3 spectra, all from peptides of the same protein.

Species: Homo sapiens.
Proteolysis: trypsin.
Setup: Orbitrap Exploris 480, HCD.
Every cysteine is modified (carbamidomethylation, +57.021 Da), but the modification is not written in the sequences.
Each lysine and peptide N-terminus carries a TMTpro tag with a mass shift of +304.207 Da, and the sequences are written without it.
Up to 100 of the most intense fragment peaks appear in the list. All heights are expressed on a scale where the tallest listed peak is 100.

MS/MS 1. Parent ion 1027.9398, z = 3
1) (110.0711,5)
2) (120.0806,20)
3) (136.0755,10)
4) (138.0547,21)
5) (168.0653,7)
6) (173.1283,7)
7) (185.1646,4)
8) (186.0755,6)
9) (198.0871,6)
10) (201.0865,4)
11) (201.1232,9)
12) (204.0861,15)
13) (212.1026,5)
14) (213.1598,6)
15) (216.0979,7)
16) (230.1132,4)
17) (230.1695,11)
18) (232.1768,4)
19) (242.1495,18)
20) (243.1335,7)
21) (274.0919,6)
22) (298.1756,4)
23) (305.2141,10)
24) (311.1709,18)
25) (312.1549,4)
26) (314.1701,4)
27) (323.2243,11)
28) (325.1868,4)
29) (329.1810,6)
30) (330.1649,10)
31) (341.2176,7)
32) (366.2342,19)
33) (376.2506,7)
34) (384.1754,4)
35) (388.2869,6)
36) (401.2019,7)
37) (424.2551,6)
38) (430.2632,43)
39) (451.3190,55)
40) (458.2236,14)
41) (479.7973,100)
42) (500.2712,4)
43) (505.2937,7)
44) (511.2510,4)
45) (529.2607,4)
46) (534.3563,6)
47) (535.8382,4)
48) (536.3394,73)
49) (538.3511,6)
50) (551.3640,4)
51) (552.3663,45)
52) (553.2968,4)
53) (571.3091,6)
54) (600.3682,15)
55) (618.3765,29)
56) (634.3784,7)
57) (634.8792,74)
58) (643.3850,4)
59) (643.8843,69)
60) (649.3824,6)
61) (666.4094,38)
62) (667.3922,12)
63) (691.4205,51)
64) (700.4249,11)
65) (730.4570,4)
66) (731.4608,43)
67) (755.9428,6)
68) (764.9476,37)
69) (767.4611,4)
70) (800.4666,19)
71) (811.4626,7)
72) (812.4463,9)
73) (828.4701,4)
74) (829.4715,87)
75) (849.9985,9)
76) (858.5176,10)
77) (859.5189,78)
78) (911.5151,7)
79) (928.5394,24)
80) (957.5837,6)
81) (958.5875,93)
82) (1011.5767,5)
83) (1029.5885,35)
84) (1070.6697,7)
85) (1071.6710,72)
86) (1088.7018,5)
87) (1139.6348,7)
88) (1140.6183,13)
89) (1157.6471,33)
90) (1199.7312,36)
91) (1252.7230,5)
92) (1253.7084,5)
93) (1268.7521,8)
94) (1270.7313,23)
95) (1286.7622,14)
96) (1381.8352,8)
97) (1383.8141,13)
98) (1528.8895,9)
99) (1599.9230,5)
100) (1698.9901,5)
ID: AELLQVLQSLEAVLIQTVYNTK 99%
Assigned peaks: 451.3190 is y1 | 552.3663 is y2 | 666.4094 is y3 | 829.4715 is y4 | 928.5394 is y5 | 1029.5885 is y6 | 1157.6471 is y7 | 1270.7313 is y8 | 1383.8141 is y9 | 376.2506 is b1 | 505.2937 is b2 | 618.3765 is b3 | 731.4608 is b4 | 859.5189 is b5 | 958.5875 is b6 | 1071.6710 is b7 | 1199.7312 is b8 | 1286.7622 is b9 | 1528.8895 is b11 | 1599.9230 is b12 | 1698.9901 is b13 | 534.3563 is y2-H2O | 649.3824 is y3-NH3 | 811.4626 is y4-H2O | 812.4463 is y4-NH3 | 911.5151 is y5-NH3 | 1011.5767 is y6-H2O | 1139.6348 is y7-H2O | 1140.6183 is y7-NH3 | 1252.7230 is y8-H2O | 1253.7084 is y8-NH3 | 600.3682 is b3-H2O | 1268.7521 is b9-H2O | 1381.8352 is b10-H2O | 173.1283 is int SL-CO | 185.1646 is int VL-CO | 198.0871 is int QS-H2O | 201.0865 is int EA | 201.1232 is int SL | 212.1026 is int QT-H2O | 213.1598 is int VL | 216.0979 is int QS | 230.1132 is int QT | 242.1495 is int LQ | 243.1335 is int EL | 311.1709 is int LQS-H2O | 312.1549 is int SLE-H2O | 314.1701 is int LEA | 329.1810 is int LQS | 330.1649 is int SLE | 341.2176 is int LQV | 401.2019 is int SLEA | 458.2236 is int QSLE | 136.0755 is imm. Y | 305.2141 is tag ion

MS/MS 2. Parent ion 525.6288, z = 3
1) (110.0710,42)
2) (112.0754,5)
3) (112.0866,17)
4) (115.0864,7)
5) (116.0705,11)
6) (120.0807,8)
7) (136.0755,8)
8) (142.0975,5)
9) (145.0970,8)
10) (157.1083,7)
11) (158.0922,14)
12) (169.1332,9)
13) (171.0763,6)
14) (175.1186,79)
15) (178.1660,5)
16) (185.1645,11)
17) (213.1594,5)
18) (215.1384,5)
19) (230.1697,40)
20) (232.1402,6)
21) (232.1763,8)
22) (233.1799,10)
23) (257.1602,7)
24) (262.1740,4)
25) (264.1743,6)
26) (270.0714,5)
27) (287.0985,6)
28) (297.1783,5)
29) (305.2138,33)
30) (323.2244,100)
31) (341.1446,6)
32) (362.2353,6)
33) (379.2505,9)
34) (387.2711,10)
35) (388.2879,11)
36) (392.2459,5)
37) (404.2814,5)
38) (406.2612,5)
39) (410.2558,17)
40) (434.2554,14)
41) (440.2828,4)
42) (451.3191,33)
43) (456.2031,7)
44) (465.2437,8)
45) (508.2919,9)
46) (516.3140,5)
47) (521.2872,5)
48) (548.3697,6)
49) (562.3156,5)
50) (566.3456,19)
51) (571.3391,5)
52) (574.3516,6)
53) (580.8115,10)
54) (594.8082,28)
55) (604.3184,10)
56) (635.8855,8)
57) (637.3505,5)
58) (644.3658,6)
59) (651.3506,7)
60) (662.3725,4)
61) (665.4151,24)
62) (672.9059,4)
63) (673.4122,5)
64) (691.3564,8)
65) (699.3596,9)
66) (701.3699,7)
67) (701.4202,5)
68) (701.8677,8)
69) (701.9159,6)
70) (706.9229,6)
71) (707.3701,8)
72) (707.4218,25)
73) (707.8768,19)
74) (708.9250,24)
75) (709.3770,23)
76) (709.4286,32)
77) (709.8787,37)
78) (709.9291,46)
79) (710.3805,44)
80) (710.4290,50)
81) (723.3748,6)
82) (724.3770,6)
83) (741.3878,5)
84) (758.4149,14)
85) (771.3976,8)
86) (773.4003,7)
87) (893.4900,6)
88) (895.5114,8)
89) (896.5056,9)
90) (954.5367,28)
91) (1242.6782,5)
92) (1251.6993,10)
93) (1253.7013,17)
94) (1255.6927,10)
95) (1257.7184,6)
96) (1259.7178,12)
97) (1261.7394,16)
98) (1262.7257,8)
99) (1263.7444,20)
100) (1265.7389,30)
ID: CRPVNQEIVR 99%
Assigned peaks: 175.1186 is y1 | 387.2711 is y3 | 516.3140 is y4 | 644.3658 is y5 | 758.4149 is y6 | 954.5367 is y8 | 465.2437 is b1 | 594.8082 is b7++ | 651.3506 is b8++ | 157.1083 is y1-H2O | 158.0922 is y1-NH3 | 257.1602 is y2-NH3 | 741.3878 is y6-NH3 | 604.3184 is b2-NH3 | 701.3699 is b3-NH3 | 521.2872 is b6-H2O++ | 112.0866 is imm. R-NH3 | 305.2138 is tag ion

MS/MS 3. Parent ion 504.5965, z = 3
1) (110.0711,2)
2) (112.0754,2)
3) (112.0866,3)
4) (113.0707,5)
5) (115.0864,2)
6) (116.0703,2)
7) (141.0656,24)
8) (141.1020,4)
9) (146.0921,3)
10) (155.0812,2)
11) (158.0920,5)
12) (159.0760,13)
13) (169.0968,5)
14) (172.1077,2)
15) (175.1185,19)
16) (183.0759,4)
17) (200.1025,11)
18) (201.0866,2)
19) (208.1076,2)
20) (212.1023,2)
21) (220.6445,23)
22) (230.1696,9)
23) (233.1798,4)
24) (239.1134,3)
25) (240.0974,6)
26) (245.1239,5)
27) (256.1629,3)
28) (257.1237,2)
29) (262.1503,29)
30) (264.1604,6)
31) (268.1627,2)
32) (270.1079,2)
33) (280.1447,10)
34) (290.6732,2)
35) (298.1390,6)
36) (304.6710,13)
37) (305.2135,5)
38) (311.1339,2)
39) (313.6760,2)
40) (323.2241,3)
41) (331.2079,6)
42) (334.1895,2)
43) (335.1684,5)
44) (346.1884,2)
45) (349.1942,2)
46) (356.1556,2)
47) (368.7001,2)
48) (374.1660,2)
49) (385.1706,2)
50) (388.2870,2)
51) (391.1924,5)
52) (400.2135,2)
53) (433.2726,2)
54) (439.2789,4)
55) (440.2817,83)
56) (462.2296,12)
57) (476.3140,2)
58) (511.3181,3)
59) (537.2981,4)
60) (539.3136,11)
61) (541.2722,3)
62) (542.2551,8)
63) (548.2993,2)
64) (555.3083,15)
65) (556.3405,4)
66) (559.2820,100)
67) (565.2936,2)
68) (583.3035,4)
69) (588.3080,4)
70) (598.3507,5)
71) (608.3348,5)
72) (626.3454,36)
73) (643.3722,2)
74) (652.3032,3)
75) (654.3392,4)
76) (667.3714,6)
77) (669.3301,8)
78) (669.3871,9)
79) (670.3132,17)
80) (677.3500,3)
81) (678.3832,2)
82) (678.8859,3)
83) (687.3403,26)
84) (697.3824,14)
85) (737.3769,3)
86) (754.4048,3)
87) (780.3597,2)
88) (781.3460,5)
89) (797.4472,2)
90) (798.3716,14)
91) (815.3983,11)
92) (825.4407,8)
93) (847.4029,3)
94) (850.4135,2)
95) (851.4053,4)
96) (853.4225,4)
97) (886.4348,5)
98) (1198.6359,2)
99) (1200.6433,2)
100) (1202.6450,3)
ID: ASYAQQPAESR 98%
Assigned peaks: 175.1185 is y1 | 262.1503 is y2 | 391.1924 is y3 | 462.2296 is y4 | 559.2820 is y5 | 280.1447 is y5++ | 687.3403 is y6 | 815.3983 is y7 | 886.4348 is y8 | 626.3454 is b3 | 697.3824 is b4 | 825.4407 is b5 | 158.0920 is y1-NH3 | 245.1239 is y2-NH3 | 374.1660 is y3-NH3 | 541.2722 is y5-H2O | 542.2551 is y5-NH3 | 669.3301 is y6-H2O | 670.3132 is y6-NH3 | 335.1684 is y6-H2O++ | 798.3716 is y7-NH3 | 608.3348 is b3-H2O | 598.3507 is a3 | 669.3871 is a4 | 797.4472 is a5 | 141.1020 is int PA-CO | 169.0968 is int PA | 172.1077 is int AQ-CO | 183.0759 is int AE-H2O | 200.1025 is int AQ | 201.0866 is int AE | 257.1237 is int QQ | 298.1390 is int PAE | 385.1706 is int PAES | 112.0866 is imm. R-NH3 | 305.2135 is tag ion

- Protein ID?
  Basement membrane-specific heparan sulfate proteoglycan core protein (HSPG2, P98160).